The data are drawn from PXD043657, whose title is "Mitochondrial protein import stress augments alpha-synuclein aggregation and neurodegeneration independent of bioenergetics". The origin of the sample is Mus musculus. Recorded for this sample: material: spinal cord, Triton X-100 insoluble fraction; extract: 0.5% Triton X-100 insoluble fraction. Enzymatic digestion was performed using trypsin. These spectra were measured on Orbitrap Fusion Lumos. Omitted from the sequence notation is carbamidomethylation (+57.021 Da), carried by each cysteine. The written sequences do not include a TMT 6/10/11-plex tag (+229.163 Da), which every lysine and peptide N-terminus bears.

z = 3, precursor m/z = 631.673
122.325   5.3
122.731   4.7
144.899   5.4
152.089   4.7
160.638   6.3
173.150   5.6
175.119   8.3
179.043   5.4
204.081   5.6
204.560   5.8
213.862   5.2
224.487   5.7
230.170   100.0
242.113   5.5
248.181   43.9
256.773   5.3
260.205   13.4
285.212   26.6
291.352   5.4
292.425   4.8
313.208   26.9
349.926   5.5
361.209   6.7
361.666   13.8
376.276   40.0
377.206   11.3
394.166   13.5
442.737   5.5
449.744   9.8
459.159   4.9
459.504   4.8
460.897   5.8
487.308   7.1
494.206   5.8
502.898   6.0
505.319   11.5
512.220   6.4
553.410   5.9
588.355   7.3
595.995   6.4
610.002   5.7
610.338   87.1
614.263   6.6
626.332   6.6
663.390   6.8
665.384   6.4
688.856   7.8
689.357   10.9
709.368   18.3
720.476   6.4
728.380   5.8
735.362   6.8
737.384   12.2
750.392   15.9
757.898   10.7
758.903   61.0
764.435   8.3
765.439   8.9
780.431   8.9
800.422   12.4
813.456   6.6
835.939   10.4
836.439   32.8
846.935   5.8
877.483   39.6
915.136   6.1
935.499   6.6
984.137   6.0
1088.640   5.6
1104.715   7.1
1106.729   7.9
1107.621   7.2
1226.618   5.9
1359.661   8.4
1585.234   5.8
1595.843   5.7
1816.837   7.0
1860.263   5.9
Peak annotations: 376.276 is y1 | 505.319 is y2 | 780.431 is y5 | 877.483 is y6 | 626.332 is y9 2+ | 758.903 is y12 2+ | 377.206 is b1 | 487.308 is y2-H2O | 750.392 is y12-NH3 2+ | 665.384 is b5-CH4SO | 610.338 is prec-CH4SO 3+ | 230.170 is tag ion
Putative peptide: M(ox)PPASMRPSTSEK
Chance of being right: 99%
Also possible: none found
Mods: oxidation on M1; Molecular formula: C74[13C]8H139N19[15N]2O25S2; Calculated mass: 1891.9901 Da; Cleavages seen: 6 of 12; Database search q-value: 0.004; Source protein: 480-kDa ankyrinG (Ank3, W6PPR4); Location: 2071-2083; Protein's organism: Mus musculus; Neutral mass: 1891.997 Da; Residues the ladder does not order: P2-A4, S5-R7, S9-S11